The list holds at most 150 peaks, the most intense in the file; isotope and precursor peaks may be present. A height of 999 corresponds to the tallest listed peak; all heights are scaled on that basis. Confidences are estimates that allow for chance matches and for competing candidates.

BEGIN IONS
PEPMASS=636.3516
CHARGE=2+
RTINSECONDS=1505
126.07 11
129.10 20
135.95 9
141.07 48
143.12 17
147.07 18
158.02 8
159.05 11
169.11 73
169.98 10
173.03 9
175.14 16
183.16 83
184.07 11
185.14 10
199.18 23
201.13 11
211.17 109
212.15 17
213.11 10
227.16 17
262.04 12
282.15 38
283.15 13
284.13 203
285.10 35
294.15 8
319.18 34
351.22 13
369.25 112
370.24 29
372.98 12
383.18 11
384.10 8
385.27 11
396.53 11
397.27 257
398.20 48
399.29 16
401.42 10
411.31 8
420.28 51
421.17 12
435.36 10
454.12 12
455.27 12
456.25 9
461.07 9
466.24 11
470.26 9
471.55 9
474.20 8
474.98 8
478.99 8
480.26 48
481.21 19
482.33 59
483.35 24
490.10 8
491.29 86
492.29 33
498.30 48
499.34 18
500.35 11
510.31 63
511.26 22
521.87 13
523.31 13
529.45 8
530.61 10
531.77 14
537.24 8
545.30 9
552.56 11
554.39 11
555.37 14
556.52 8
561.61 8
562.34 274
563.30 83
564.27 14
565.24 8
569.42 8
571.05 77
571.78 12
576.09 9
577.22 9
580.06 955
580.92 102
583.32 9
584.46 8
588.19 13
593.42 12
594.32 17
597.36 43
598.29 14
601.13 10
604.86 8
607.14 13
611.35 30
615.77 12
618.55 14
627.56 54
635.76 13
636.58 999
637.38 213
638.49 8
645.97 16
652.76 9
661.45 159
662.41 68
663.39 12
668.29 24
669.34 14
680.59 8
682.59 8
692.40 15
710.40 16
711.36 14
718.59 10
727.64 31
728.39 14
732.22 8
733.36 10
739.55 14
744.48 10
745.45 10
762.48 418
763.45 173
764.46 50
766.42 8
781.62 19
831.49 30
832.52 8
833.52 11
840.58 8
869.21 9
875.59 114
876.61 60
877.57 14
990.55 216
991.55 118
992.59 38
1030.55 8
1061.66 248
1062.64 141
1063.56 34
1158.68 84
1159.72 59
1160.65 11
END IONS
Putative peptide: IPADITVAATGSR
Posterior probability: 0.99
Modified residues: none
Formula: C54H94N16O19
Matched intensity: 55%
Species: Ruminiclostridium cellulolyticum
Identified fragments: a2 (183.16), b2 (211.17), b3 (282.15), y3 (319.18), a4 (369.25), b4 (397.27), b4 iso1 (398.20), y4 (420.28), y4 iso1 (421.17), a5 (482.33), y5 (491.29), b5 (510.31), b5 iso1 (511.26), y6 (562.34), y6 iso1 (563.30), y12-18^2+ (571.05), y12^2+ (580.06), b6 (611.35), precursor-18^2+ (627.56), y7 (661.45), y7 iso1 (662.41), y8 (762.48), b8 (781.62), y9 (875.59), y9 iso1 (876.61), y10 (990.55), y10 iso1 (991.55), y11 (1061.66), y11 iso1 (1062.64), y12 (1158.68), y12 iso1 (1159.72)

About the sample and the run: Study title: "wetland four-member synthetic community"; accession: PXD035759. Experimental condition: organism: Ruminiclostridium cellulolyticum + Desulfovibrio vulgaris + Methanospirillum hungatei + Methanosaeta concilii; strain: H10 + Hildenborough + JF-1 + GP6; material: cells (quad-culture cell pellet); medium: modified VM medium with 10 g/L cellulose. Proteins were cut into peptides with trypsin. For these measurements the instrument was LTQ Orbitrap Elite and fragmentation was done by HCD. Fragment tolerance: 0.5 m/z.